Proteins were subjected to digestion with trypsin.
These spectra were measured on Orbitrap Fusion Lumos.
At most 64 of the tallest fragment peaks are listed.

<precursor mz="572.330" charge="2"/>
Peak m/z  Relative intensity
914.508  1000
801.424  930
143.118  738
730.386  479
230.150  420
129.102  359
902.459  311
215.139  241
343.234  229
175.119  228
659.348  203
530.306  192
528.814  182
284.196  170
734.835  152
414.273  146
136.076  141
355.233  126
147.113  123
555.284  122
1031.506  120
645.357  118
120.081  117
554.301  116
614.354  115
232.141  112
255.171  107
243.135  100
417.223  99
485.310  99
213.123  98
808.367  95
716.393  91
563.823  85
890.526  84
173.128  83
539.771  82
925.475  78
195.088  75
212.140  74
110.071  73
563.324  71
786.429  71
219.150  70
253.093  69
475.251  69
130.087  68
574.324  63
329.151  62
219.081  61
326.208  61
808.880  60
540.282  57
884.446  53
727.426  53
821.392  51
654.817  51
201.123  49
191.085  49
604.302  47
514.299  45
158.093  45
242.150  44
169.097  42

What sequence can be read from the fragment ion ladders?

With a charge of 2+, the precursor at m/z 572.330 amounts to 1142.645 Da as a neutral molecule.

In the y series, reading runs from the C-terminus and begins at water plus a proton (19.018):
y1 175.119: +156.101 = R
y2 232.141: +57.022 = G
y4 417.223: +185.082 = a gap that may be A + N, or G + Q (this step gives no order)
y5 530.306: +113.083 = L/I
y6 659.348: +129.042 = E
y7 730.386: +71.038 = A
y8 801.424: +71.038 = A
y9 914.508: +113.084 = L/I
Between the last y ion and the whole peptide (MH+): 229.14 = a gap that may be K + T (this step gives no order)

b ladder (N-terminus first), start = proton (1.007):
b2 230.150: +229.143 = a gap that may be K + T (this step gives no order)
b3 343.234: +113.084 = L/I
b4 414.273: +71.039 = A
b5 485.310: +71.037 = A
b6 614.354: +129.044 = E

Result: {229.143}LAAEL{185.082}GR, incomplete where a mass is shown. Mass does not tell L from I, so L stands for either.

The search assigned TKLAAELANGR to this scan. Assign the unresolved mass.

Gap 229.143 -> TK (229.143)
Gap 185.082 -> AN (185.080)
The whole peptide comes to 1142.641 Da, against 1142.645 measured.

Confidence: 99%
Matched peaks: 158.093 -> y(1)-NH3, 175.119 -> y(1), 212.140 -> b(2)-H2O, 213.123 -> b(2)-NH3, 215.139 -> int EL-CO, 230.150 -> b(2), 232.141 -> y(2), 243.135 -> int EL, 326.208 -> b(3)-NH3, 343.234 -> b(3), 414.273 -> b(4), 417.223 -> y(4), 485.310 -> b(5), 530.306 -> y(5), 563.324 -> precursor-H2O 2+, 563.823 -> precursor-H2O 2+ M+1, 614.354 -> b(6), 659.348 -> y(6), 730.386 -> y(7), 801.424 -> y(8), 914.508 -> y(9)